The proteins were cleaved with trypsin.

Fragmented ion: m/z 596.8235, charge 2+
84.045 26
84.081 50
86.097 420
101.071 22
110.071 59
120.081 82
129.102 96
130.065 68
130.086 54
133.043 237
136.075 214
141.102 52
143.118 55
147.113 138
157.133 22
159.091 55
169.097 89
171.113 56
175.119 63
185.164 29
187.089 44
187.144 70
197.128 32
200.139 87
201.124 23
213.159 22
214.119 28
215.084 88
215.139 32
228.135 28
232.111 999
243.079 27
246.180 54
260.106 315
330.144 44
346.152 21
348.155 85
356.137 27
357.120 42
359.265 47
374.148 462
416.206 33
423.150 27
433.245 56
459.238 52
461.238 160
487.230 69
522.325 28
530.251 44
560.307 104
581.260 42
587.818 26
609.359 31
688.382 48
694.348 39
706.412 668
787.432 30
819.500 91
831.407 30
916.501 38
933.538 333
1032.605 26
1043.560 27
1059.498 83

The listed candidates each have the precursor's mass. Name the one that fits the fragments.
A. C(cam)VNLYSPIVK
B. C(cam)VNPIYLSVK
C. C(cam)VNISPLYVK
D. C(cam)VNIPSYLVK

D, that is, C(cam)VNIPSYLVK. Match counts for b and y ions: 10 for A, 8 for B, 10 for C and 12 for D.

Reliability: 0.99
Matched peaks: y1 = 147.113, y2 = 246.180, y3 = 359.265, y4 = 522.325, y5 = 609.359, y6 = 706.412, y7 = 819.500, y8 = 933.538, y9 = 1032.605, b2 = 260.106, b3 = 374.148, b4 = 487.230, y1-18 = 129.102, y1-17 = 130.086, b3-18 = 356.137, b3-17 = 357.120, a1 = 133.043, a2 = 232.111, a3 = 346.152, a4 = 459.238, precursor-18(2+) = 587.818, internal-LV-28 = 185.164, internal-NI-28 = 200.139, internal-LV = 213.159, internal-VN = 214.119, internal-NI = 228.135, internal-PSY-18 = 330.144, internal-PSY = 348.155, internal-IPSY = 461.238, internal-PSYLV = 560.307, immonium K-17 = 84.081, immonium L/I = 86.097, immonium Y = 136.075